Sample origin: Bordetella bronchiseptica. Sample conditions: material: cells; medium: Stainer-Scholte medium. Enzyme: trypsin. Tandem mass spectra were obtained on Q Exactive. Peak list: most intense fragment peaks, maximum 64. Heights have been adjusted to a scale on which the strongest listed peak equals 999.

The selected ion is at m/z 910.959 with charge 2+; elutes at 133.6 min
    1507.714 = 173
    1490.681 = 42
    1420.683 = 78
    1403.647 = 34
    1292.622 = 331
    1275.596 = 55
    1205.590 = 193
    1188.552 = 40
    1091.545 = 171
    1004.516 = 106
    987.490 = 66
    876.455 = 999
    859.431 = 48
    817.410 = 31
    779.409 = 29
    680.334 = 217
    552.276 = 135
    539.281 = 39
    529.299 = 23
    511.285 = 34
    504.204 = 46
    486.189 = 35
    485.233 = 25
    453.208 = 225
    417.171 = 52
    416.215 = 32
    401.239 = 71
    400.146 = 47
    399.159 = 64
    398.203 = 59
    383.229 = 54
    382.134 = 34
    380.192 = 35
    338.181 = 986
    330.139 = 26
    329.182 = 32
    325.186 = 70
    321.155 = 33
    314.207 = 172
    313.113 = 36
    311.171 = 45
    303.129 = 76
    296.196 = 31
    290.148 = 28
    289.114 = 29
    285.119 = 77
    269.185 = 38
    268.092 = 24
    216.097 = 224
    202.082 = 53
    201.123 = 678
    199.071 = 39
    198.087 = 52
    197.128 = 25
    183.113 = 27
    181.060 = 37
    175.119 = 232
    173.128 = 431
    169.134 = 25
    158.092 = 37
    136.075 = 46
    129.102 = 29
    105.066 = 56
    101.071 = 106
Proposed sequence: SLISQSNSQPVQVDYR
Estimated confidence: almost certain
Molecular formula: C77H125N23O28; Theoretical neutral mass: 1819.9064 Da; Explained intensity: 91%; Bonds covered: 14 of 15; Protein match: Toluene tolerance protein Ttg2D (ttg2D, A0ABR4RKD7); Species: Bordetella bronchiseptica; Order not shown by the fragments: S1-L2
Peak annotations:
Imm-Q 101.071
Imm-Y 136.075
y1-NH3 158.092
internal PV-CO 169.134
a2 173.128
y1 175.119
b2-H2O 183.113
internal PV 197.128
internal SQ-H2O 198.087
b2 201.123
internal SN 202.082
internal SQ 216.097
internal SQS-H2O 285.119
internal SNS 289.114
b3-H2O 296.196
internal SQS 303.129
internal ISQ-H2O 311.171
b3 314.207
y2-NH3 321.155
internal QPV 325.186
internal ISQ 329.182
internal QSN 330.139
y2 338.181
b4-H2O 383.229
b4 401.239
internal ISQS 416.215
internal SQSN 417.171
y3 453.208
b5-H2O 511.285
b5 529.299
internal PVQVD 539.281
y4 552.276
y5 680.334
y6 779.409
b8 817.410
y7-NH3 859.431
y7 876.455
y8-NH3 987.490
y8 1004.516
y9 1091.545
y10-NH3 1188.552
y10 1205.590
y11-NH3 1275.596
y11 1292.622
y12-NH3 1403.647
y12 1420.683
y13-NH3 1490.681
y13 1507.714